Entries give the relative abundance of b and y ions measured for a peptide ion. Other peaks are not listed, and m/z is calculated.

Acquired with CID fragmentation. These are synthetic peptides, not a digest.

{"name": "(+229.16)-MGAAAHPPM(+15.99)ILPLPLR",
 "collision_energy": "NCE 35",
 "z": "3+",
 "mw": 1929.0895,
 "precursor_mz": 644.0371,
 "peakList": [[354.742, 0.02, "y6²⁺"], [385.256, 0.10, "y3"], [411.284, 0.02, "y7²⁺"], [433.231, 0.03, "b7²⁺"], [489.269, 0.02, "b3"], [498.340, 0.02, "y4"], [533.328, 0.05, "y9²⁺"], [555.275, 0.02, "b9²⁺"], [560.306, 0.08, "b4"], [581.854, 1.00, "y10²⁺"], [595.393, 0.16, "y5"], [611.817, 0.02, "b10²⁺"], [631.344, 0.22, "b5"], [668.359, 0.06, "b11²⁺"], [708.477, 0.06, "y6"], [768.402, 0.52, "b6"], [773.428, 0.04, "b13²⁺"], [785.450, 0.01, "y15²⁺"], [821.561, 0.04, "y7"], [878.496, 0.03, "b15²⁺"], [968.596, 0.01, "y8"], [1065.649, 0.05, "y9"], [1162.702, 0.03, "y10"]]}

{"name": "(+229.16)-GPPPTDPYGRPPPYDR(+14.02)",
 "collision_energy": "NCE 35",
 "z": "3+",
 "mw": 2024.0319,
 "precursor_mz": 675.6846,
 "peakList": [[287.192, 0.01, "b1"], [616.315, 1.00, "y10²⁺"], [634.335, 0.07, "b10²⁺"], [661.330, 0.03, "y5"], [758.383, 0.08, "y6"], [794.425, 0.70, "b6"], [861.446, 0.01, "b14²⁺"], [869.931, 0.03, "y15²⁺"], [918.960, 0.15, "b15²⁺"]]}

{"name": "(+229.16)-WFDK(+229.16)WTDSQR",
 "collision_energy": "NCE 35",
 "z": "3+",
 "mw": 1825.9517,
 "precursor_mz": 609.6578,
 "peakList": [[175.119, 0.03, "y1"], [303.178, 0.01, "y2"], [390.210, 0.65, "y3"], [416.250, 0.07, "b1"], [505.237, 0.03, "y4"], [518.305, 0.18, "b4²⁺"], [563.318, 0.05, "b2"], [575.314, 0.54, "y7²⁺"], [611.345, 0.01, "b5²⁺"], [632.828, 0.04, "y8²⁺"], [661.869, 0.09, "b6²⁺"], [678.345, 0.45, "b3"], [706.362, 0.10, "y9²⁺"], [719.382, 1.00, "b7²⁺"], [762.898, 0.10, "b8²⁺"], [792.363, 0.03, "y6"], [826.927, 0.13, "b9²⁺"]]}

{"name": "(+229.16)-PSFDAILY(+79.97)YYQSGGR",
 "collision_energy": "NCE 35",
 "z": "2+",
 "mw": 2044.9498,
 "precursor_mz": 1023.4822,
 "peakList": [[327.223, 0.01, "b1"], [376.194, 0.26, "y4"], [414.255, 0.08, "b2"], [415.693, 0.02, "y7²⁺"], [504.252, 0.05, "y5"], [561.323, 0.10, "b3"], [593.750, 0.03, "y9²⁺"], [650.292, 0.04, "y10²⁺"], [667.316, 0.18, "y6"], [676.350, 1.00, "b4"], [685.811, 0.02, "y11²⁺"], [743.324, 0.08, "y12²⁺"], [747.387, 0.26, "b5"], [830.379, 0.19, "y7"], [860.472, 0.32, "b6"], [973.556, 0.42, "b7"], [1073.409, 0.18, "y8"], [1186.493, 0.25, "y9"], [1216.585, 0.13, "b8"], [1299.577, 0.21, "y10"], [1370.614, 0.63, "y11"], [1379.649, 0.05, "b9"], [1485.641, 0.10, "y12"], [1542.712, 0.06, "b10"], [1632.709, 0.04, "y13"], [1670.771, 0.09, "b11"], [1719.741, 0.05, "y14"], [1757.802, 0.01, "b12"], [1871.845, 0.04, "b14"]]}

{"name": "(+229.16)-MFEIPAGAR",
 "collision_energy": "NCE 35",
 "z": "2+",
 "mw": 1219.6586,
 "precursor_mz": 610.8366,
 "peakList": [[175.119, 0.03, "y1"], [303.178, 0.02, "y3"], [361.211, 0.30, "b1"], [374.215, 0.02, "y4"], [471.267, 0.31, "y5"], [508.279, 0.23, "b2"], [584.352, 0.76, "y6"], [637.322, 1.00, "b3"], [713.394, 0.20, "y7"], [750.406, 0.80, "b4"], [847.459, 0.03, "b5"], [860.462, 0.52, "y8"], [918.496, 0.14, "b6"], [975.517, 0.11, "b7"], [1046.554, 0.16, "b8"]]}

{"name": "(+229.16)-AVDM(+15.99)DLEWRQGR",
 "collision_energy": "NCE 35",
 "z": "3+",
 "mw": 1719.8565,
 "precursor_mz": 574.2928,
 "peakList": [[351.693, 0.57, "y5²⁺"], [472.757, 1.00, "y7²⁺"], [515.303, 0.36, "b3"], [516.300, 0.07, "y4"], [530.270, 0.07, "y8²⁺"], [777.365, 0.29, "b5"]]}

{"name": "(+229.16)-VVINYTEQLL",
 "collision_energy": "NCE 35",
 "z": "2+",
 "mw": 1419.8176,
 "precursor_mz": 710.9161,
 "peakList": [[245.186, 0.20, "y2"], [373.245, 0.20, "y3"], [541.391, 0.40, "b3"], [603.335, 0.40, "y5"], [655.434, 0.40, "b4"], [818.497, 1.00, "b5"], [880.441, 0.20, "y7"], [919.545, 0.80, "b6"], [1048.588, 0.60, "b7"], [1176.646, 1.00, "b8"]]}

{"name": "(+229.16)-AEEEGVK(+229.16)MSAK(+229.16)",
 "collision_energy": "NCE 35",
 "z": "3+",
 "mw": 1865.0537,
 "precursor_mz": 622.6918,
 "peakList": [[301.207, 0.04, "b1"], [376.276, 0.09, "y1"], [430.250, 0.07, "b2"], [447.313, 0.04, "y2"], [511.825, 0.11, "y5²⁺"], [534.345, 0.09, "y3"], [559.292, 0.08, "b3"], [561.359, 0.04, "y6²⁺"], [589.870, 0.31, "y7²⁺"], [601.345, 1.00, "b7²⁺"], [654.391, 0.11, "y8²⁺"], [665.385, 0.15, "y4"], [666.865, 0.10, "b8²⁺"], [688.335, 0.10, "b4"], [710.381, 0.06, "b9²⁺"], [718.913, 0.13, "y9²⁺"], [745.357, 0.08, "b5"], [783.434, 0.10, "y10²⁺"], [844.425, 0.05, "b6"], [1022.643, 0.02, "y5"]]}

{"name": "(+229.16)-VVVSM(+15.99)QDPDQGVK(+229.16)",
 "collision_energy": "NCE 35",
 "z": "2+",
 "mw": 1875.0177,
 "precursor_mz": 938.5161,
 "peakList": [[329.239, 0.08, "b1"], [376.276, 0.11, "y1"], [428.307, 0.14, "b2"], [475.344, 0.01, "y2"], [527.375, 0.15, "b3"], [532.366, 0.06, "y3"], [614.407, 0.07, "b4"], [660.424, 0.35, "y4"], [761.443, 0.03, "b5"], [774.400, 0.01, "y12²⁺"], [775.451, 0.02, "y5"], [872.504, 1.00, "y6"], [889.501, 0.06, "b6"], [987.531, 0.08, "y7"], [1004.528, 0.55, "b7"], [1115.589, 0.05, "y8"], [1216.608, 0.20, "b9"], [1262.625, 0.02, "y9"], [1344.667, 0.04, "b10"], [1349.657, 0.08, "y10"], [1448.725, 0.04, "y11"], [1500.757, 0.05, "b12"], [1547.794, 0.04, "y12"]]}

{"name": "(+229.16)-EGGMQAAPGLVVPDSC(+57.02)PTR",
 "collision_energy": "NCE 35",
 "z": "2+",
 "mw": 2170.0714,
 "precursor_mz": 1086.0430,
 "peakList": [[359.213, 0.05, "b1"], [373.219, 0.02, "y3"], [416.234, 0.03, "b2"], [473.256, 0.08, "b3"], [533.250, 0.02, "y4"], [600.806, 0.01, "y11²⁺"], [604.296, 0.08, "b4"], [620.282, 0.69, "y5"], [649.332, 0.02, "y12²⁺"], [732.355, 0.27, "b5"], [735.309, 0.02, "y6"], [784.398, 0.01, "y15²⁺"], [803.392, 0.47, "b6"], [832.362, 0.50, "y7"], [874.429, 0.89, "b7"], [878.429, 0.01, "y17²⁺"], [906.940, 0.02, "y18²⁺"], [931.430, 0.25, "y8"], [971.482, 0.03, "b8"], [1028.503, 0.08, "b9"], [1030.499, 0.11, "y9"], [1141.587, 0.11, "b10"], [1143.583, 0.04, "y10"], [1200.604, 0.07, "y11"], [1240.656, 0.28, "b11"], [1297.657, 1.00, "y12"], [1339.724, 0.47, "b12"], [1368.694, 0.22, "y13"], [1439.731, 0.16, "y14"], [1551.804, 0.40, "b14"], [1567.790, 0.06, "y15"], [1638.836, 0.02, "b15"], [1698.830, 0.03, "y16"], [1755.852, 0.01, "y17"], [1798.867, 0.01, "b16"], [1812.873, 0.07, "y18"], [1996.967, 0.02, "b18"]]}

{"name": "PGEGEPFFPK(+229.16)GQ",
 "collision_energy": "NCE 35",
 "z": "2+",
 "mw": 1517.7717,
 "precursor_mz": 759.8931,
 "peakList": [[284.124, 0.08, "b3"], [341.146, 0.05, "b4"], [470.188, 0.32, "b5"], [525.303, 0.07, "y7²⁺"], [561.356, 0.02, "y3"], [567.241, 0.02, "b6"], [618.335, 0.01, "y9²⁺"], [658.409, 0.73, "y4"], [686.859, 0.05, "b11²⁺"], [711.367, 0.03, "y11²⁺"], [714.309, 0.07, "b7"], [805.477, 0.20, "y5"], [861.378, 0.17, "b8"], [952.545, 0.05, "y6"], [1049.598, 1.00, "y7"], [1178.641, 0.01, "y8"], [1235.662, 0.03, "y9"]]}

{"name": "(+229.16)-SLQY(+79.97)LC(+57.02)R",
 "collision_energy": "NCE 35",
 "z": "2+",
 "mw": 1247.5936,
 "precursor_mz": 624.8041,
 "peakList": [[175.119, 0.05, "y1"], [317.202, 0.49, "b1"], [335.150, 0.21, "y2"], [430.286, 0.43, "b2"], [448.234, 0.17, "y3"], [466.707, 0.02, "y6²⁺"], [558.345, 0.63, "b3"], [691.263, 0.33, "y4"], [801.375, 0.81, "b4"], [819.322, 0.21, "y5"], [914.459, 1.00, "b5"], [932.406, 0.66, "y6"], [1074.489, 0.75, "b6"]]}

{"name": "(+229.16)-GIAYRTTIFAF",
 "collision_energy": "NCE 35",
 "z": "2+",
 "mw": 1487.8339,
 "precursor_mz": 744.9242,
 "peakList": [[237.123, 0.01, "y2"], [287.192, 0.06, "b1"], [395.742, 0.04, "b5²⁺"], [400.276, 0.08, "b2"], [446.266, 0.02, "b6²⁺"], [471.313, 0.12, "b3"], [497.276, 0.09, "y4"], [545.290, 0.02, "y9²⁺"], [553.332, 0.17, "b8²⁺"], [598.324, 0.01, "y5"], [626.866, 0.82, "b9²⁺"], [634.376, 0.07, "b4"], [662.385, 1.00, "b10²⁺"], [790.477, 0.02, "b5"], [855.472, 0.03, "y7"], [992.573, 0.03, "b7"], [1018.536, 0.06, "y8"], [1089.573, 0.17, "y9"], [1105.657, 0.09, "b8"], [1202.657, 0.04, "y10"], [1252.725, 0.05, "b9"], [1323.762, 0.02, "b10"]]}

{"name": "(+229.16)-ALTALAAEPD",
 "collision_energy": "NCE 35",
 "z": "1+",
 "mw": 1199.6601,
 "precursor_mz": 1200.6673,
 "peakList": [[414.291, 0.02, "b2"], [515.339, 0.04, "b3"], [586.376, 0.09, "b4"], [699.460, 0.16, "b5"], [770.497, 0.24, "b6"], [841.534, 0.27, "b7"], [970.577, 1.00, "b8"], [1067.630, 0.02, "b9"]]}